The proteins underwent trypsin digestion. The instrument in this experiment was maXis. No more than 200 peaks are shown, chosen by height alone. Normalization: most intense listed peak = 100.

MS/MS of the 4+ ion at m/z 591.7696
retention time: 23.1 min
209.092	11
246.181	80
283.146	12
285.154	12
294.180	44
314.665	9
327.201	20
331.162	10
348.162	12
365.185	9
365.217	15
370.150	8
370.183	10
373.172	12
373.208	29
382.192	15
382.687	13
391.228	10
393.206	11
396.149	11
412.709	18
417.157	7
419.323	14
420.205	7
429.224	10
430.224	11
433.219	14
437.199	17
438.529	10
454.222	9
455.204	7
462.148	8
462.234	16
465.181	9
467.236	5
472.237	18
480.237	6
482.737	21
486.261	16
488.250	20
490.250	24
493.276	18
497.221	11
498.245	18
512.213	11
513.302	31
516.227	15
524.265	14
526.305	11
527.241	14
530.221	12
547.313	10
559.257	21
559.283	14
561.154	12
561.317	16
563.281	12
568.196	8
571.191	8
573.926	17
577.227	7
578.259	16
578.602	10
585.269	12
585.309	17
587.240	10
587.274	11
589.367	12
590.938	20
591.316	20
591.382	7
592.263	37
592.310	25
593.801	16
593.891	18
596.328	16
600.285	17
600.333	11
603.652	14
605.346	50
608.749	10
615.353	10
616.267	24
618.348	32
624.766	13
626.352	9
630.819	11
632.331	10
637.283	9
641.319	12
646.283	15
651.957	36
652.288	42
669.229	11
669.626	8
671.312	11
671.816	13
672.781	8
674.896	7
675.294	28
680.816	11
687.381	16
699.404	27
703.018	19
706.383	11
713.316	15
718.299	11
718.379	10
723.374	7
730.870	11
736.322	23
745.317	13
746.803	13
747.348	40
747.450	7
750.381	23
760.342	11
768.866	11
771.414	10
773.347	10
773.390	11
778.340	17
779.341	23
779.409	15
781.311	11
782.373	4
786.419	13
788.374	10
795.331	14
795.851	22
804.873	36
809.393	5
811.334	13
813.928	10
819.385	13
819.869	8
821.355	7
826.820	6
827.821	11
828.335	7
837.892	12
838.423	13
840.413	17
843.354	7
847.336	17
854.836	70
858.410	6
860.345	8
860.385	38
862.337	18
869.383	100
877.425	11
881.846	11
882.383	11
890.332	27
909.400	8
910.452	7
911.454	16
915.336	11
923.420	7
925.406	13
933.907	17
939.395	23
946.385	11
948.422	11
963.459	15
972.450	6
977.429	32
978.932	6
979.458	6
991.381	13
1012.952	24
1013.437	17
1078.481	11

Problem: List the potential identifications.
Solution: EPLASEEDGTKDESEEKEDVK (prob. 99%)

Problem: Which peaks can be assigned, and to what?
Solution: y15²⁺ at 869.383 | y2 at 246.181 | y17³⁺ iso1 at 652.288 | y13²⁺ at 747.348 | y15-H2O²⁺ at 860.385 | y14²⁺ at 804.873 | y17³⁺ at 651.957 | y17²⁺ at 977.429 | y5 at 618.348 | y18²⁺ at 1012.952 | y4 at 490.250 | y14-H2O²⁺ at 795.851 | y4-H2O at 472.237 | y16²⁺ at 933.907 | internal EEKE at 516.227 | y19³⁺ at 713.316 | y8 at 963.459 | y16-NH3²⁺ at 925.406 | internal KDE at 373.172 | b4-H2O at 393.206 | b2-H2O at 209.092 | y5-H2O at 600.333 | prec-H2O⁴⁺ at 587.274 | y6-H2O²⁺ at 365.185 | y7-H2O at 858.410 | b5-H2O at 480.237